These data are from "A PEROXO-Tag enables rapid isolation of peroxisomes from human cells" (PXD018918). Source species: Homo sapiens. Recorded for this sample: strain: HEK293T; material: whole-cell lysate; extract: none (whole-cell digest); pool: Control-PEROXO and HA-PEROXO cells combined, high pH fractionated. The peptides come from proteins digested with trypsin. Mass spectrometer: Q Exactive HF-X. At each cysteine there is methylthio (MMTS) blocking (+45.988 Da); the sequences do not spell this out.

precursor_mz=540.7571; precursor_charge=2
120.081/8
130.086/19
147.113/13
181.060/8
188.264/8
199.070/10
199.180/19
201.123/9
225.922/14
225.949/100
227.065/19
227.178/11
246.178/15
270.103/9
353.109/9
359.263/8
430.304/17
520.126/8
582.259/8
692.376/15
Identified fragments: y1 147.11; y2 246.18; y3 359.26; y4 430.30; y6 692.38; y1-NH3 130.09; b2-H2O 227.07; b5-H2O 520.13
Proposed peptide: EDGSCLALVK
Probability: 0.99
PTMs: only the fixed ones
Chemical formula: C44H77N11O16S2
Error: +0.5 ppm
Cleavages seen: 5 of 9
Organism: Homo sapiens